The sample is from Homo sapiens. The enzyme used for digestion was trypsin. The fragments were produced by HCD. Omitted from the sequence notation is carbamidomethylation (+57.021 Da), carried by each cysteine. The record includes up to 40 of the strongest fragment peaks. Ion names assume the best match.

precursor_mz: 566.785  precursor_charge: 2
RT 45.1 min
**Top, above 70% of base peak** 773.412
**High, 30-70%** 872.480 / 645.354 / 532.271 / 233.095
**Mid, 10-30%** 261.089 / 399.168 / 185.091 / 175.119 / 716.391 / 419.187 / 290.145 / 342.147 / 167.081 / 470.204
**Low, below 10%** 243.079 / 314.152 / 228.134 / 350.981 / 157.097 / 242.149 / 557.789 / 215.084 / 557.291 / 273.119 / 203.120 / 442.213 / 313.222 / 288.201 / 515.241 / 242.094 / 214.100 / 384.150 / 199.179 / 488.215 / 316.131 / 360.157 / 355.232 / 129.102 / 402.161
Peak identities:
* 175.119 = y1 +R
* 290.145 = y2 +D
* 419.187 = y3 +E
* 532.271 = y4 +L
* 645.354 = y5 +L
* 716.391 = y6 +A
* 773.412 = y7 +G
* 872.480 = y8 +V
* 261.089 = b2 +Q[Deamidated]M
* 360.157 = b3 +V
* 488.215 = b5 +GA
* 273.119 = y2-NH3
* 402.161 = y3-NH3
* 515.241 = y4-NH3
* 243.079 = b2-H2O
* 342.147 = b3-H2O
* 399.168 = b4-H2O
* 470.204 = b5-H2O
* 233.095 = a2
* 129.102 = int VG-CO
* 157.097 = int VG
* 228.134 = int VGA
* 242.149 = int GAL
* 355.232 = int GALL
Likeliest peptide: Q[Deamidated]MVGALLEDR
Probability correct: 0.99
Molecular formula: C47H81N13O17S
Theoretical neutral mass: 1131.5594 Da
Taxon: Homo sapiens
Observed mass: 1131.555 Da
Order taken from the database: Q1-M2